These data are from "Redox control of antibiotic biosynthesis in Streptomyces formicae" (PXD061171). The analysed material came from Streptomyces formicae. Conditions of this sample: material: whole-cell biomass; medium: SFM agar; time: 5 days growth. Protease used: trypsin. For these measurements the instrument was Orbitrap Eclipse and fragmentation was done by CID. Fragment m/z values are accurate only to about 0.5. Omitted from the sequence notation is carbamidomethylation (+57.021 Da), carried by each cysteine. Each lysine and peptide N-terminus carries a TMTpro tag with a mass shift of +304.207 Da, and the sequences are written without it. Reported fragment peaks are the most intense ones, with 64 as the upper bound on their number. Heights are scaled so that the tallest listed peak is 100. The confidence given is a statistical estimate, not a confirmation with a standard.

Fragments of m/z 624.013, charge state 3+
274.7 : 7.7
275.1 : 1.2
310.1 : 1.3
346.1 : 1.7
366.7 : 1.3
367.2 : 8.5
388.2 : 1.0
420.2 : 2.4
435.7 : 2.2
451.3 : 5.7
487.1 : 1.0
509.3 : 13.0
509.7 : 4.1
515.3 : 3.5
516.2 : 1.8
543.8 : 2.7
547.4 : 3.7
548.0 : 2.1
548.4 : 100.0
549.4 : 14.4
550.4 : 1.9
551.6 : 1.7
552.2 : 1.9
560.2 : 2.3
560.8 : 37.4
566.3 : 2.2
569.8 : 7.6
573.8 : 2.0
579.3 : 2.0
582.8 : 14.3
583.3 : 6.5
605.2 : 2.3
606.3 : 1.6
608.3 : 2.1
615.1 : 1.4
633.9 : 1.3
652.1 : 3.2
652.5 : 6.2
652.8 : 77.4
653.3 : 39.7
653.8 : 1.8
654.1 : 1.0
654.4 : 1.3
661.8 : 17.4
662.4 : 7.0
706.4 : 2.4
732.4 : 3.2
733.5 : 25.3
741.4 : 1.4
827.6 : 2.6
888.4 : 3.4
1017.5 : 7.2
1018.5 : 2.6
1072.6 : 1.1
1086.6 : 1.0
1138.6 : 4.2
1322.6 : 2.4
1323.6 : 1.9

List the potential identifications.
TTFSFEFSAPK
Conf.: firm

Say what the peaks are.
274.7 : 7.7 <y2^2>
275.1 : 1.2 <n/a>
310.1 : 1.3 <n/a>
346.1 : 1.7 <n/a>
366.7 : 1.3 <n/a>
367.2 : 8.5 <n/a>
388.2 : 1.0 <n/a>
420.2 : 2.4 <n/a>
435.7 : 2.2 <b5-H2O^2>
451.3 : 5.7 <y1>
487.1 : 1.0 <n/a>
509.3 : 13.0 <b6^2>
509.7 : 4.1 <n/a>
515.3 : 3.5 <n/a>
516.2 : 1.8 <n/a>
543.8 : 2.7 <n/a>
547.4 : 3.7 <n/a>
548.0 : 2.1 <n/a>
548.4 : 100.0 <y2>
549.4 : 14.4 <y2 13C>
550.4 : 1.9 <n/a>
551.6 : 1.7 <n/a>
552.2 : 1.9 <n/a>
560.2 : 2.3 <n/a>
560.8 : 37.4 <n/a>
566.3 : 2.2 <n/a>
569.8 : 7.6 <n/a>
573.8 : 2.0 <b7-H2O^2>
579.3 : 2.0 <n/a>
582.8 : 14.3 <b7^2>
583.3 : 6.5 <n/a>
605.2 : 2.3 <n/a>
606.3 : 1.6 <n/a>
608.3 : 2.1 <n/a>
615.1 : 1.4 <n/a>
633.9 : 1.3 <n/a>
652.1 : 3.2 <n/a>
652.5 : 6.2 <n/a>
652.8 : 77.4 <b9-H2O^2>
653.3 : 39.7 <n/a>
653.8 : 1.8 <n/a>
654.1 : 1.0 <n/a>
654.4 : 1.3 <n/a>
661.8 : 17.4 <b9^2>
662.4 : 7.0 <n/a>
706.4 : 2.4 <y4>
732.4 : 3.2 <n/a>
733.5 : 25.3 <n/a>
741.4 : 1.4 <n/a>
827.6 : 2.6 <n/a>
888.4 : 3.4 <b5>
1017.5 : 7.2 <b6>
1018.5 : 2.6 <b6 13C>
1072.6 : 1.1 <n/a>
1086.6 : 1.0 <n/a>
1138.6 : 4.2 <n/a>
1322.6 : 2.4 <b9>
1323.6 : 1.9 <b9 13C>

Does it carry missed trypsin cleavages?
There are none.